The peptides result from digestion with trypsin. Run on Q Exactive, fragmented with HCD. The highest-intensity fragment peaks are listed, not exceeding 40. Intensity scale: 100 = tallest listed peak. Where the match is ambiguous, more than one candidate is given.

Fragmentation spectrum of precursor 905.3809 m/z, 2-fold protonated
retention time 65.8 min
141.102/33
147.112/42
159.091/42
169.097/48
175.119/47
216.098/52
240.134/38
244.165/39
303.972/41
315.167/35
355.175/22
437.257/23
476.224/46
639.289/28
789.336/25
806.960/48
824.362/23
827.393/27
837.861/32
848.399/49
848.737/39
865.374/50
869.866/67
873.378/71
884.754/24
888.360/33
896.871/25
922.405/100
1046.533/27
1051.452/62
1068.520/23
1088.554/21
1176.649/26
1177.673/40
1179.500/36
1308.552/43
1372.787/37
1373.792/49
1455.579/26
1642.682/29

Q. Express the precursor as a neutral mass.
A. That works out to 1808.747 Da: (m/z − 1.00728) × 2.

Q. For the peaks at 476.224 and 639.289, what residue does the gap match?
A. The gap equals 163.065 and corresponds to tyrosine (Y), which has a residue mass of 163.063.

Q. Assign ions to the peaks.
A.
y(7)	922.41
p-64^2+	873.38
y(13)^2+	869.87
y(8)	1051.45
y(6)	865.37
b(2)	169.10
y(1)	175.12
y(3)	476.22
y(10)	1308.55
imm W	159.09
y(9)	1179.50
a(2)	141.10
b(7)	888.36
y(13)-64^2+	837.86
y(4)	639.29
y(11)	1455.58
p-17^2+	896.87
b(7)-64	824.36
b(3)	355.18

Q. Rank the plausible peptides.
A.
- APWM[+15.9949]EQEGPEYWDR	confident

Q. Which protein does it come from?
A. MHC class I antigen (A0A7S6NJ26), residues 70 to 83; number of other genes with the same peptide: 4.

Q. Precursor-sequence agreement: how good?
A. With a calculated m/z of 905.3805, the error comes to +0.4 ppm.

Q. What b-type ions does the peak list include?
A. b2, b3 and b7.